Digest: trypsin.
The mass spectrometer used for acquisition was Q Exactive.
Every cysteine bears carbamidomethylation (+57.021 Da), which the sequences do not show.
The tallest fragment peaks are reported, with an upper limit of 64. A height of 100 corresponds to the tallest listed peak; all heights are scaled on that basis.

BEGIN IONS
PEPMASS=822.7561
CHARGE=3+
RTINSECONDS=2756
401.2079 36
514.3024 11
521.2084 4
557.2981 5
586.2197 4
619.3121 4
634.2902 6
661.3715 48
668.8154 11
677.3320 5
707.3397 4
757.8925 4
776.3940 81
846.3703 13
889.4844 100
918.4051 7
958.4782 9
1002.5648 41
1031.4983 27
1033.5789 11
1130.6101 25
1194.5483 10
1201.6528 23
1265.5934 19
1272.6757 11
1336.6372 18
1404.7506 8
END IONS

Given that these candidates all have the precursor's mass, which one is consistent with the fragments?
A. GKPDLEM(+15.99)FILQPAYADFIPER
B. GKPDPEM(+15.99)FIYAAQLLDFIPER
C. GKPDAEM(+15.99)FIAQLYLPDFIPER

Choice B (GKPDPEM(+15.99)FIYAAQLLDFIPER).

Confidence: secure, 99%
Assigned peaks:
401.2079 y3+
514.3024 y4+
521.2084 int(PEM(+15.99)F)
557.2981 y9-NH3++
586.2197 int(PDPEM(+15.99))
634.2902 int(PEM(+15.99)FI)
661.3715 y5+
668.8154 b12++
707.3397 b7-CH4SO+
776.3940 y6+
889.4844 y7+
918.4051 b8+
1002.5648 y8+
1031.4983 b9+
1130.6101 y9+
1194.5483 b10+
1201.6528 y10+
1265.5934 b11+
1272.6757 y11+
1336.6372 b12+